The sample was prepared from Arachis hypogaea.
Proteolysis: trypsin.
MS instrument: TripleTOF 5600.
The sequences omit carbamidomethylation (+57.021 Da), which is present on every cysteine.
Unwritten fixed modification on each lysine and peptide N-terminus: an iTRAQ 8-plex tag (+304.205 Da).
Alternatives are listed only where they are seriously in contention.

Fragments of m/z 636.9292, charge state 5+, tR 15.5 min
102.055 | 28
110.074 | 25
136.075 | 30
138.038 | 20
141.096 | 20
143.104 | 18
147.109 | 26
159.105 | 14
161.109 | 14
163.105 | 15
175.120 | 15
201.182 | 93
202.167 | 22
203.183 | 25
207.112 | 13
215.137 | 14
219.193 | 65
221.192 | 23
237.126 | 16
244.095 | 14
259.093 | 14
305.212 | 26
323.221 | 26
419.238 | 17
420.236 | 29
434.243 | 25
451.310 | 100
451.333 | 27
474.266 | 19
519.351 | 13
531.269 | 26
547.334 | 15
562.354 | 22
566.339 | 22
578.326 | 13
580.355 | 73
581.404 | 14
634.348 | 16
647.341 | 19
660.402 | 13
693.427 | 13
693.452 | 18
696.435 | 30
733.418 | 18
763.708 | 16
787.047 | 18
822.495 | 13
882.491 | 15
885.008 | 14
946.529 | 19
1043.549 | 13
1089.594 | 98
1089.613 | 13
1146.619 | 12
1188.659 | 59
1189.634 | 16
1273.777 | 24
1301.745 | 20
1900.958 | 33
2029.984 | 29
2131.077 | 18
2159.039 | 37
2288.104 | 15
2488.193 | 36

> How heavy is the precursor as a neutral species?
The value is 3179.610 Da, the product of (m/z − 1.00728) and 5.

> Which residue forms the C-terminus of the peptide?
Lysine, i.e. K.

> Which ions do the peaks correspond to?
451.310 = y1+, 580.355 = y2+, 693.452 = y3+, 822.495 = y4+, 420.236 = b1+, 946.529 = b6+, 531.269 = b7++, 1900.958 = b11+, 2029.984 = b12+, 2159.039 = b13+, 2288.104 = b14+, 787.047 = b15+++, 2488.193 = b16+, 562.354 = y2-H2O+, 1043.549 = b7-H2O+, 102.055 = Imm-E, 136.075 = Imm-Y, 305.212 = intact tag

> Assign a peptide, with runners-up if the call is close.
DRLAADDKYEDEEEAELEK
Probability correct: 0.99

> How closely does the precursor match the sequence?
A theoretical m/z of 636.9320 puts the error at -4.5 ppm.